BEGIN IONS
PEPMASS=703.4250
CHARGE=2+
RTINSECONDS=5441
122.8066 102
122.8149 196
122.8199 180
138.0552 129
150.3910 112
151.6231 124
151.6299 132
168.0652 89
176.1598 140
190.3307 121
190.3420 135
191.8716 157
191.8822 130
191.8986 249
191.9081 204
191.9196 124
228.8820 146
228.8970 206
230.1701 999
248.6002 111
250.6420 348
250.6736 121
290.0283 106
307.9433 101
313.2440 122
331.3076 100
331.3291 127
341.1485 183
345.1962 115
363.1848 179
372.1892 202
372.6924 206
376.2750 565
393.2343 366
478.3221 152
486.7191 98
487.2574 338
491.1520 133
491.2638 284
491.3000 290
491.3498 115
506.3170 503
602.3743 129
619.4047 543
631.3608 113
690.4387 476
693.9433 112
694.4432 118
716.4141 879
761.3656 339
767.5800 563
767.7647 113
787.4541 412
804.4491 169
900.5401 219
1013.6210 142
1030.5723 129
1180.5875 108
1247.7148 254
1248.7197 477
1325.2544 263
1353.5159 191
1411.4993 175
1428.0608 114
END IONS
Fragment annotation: 376.2750 = y(1) +K(tmt) | 491.3000 = y(2) +D | 716.4141 = y(4) +PQ | 787.4541 = y(5) +A | 900.5401 = y(6) +I | 1013.6210 = y(7) +L | 393.2343 = b(1) +(tmt)-Y | 506.3170 = b(2) +L | 619.4047 = b(3) +I | 690.4387 = b(4) +A | 1030.5723 = b(7) +PQD | 478.3221 = a(2) | 341.1485 = internal-PQD | 230.1701 = intact tag
Proposed peptide: (tmt)-YLIAPQDK(tmt)
How sure: 0.99
Modified residues: a TMT 6/10/11-plex tag on the N-terminus and a TMT 6/10/11-plex tag on K8 | Formula: C60[13C]8H110N12[15N]2O17 | Theoretical neutral mass: 1404.8382 Da | Share of listed intensity explained: 40% | Cleavages seen: 6 of 7 | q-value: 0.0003 | Neutral mass: 1404.835 Da

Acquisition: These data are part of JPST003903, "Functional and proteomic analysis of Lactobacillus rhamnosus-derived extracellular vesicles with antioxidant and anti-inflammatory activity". Sample species: Lacticaseibacillus rhamnosus. Conditions of this sample: strain: BS-Pro-8 (KCTC 15876BP); material: bacterial vesicles (extracellular vesicles and cell-derived vesicles, pooled); method: TMT 6-plex, nano-LC C18, Orbitrap Exploris 480; tmt channels: extracellular vesicles and cell-derived vesicles. The proteins were cleaved with trypsin. Fragmentation | HCD.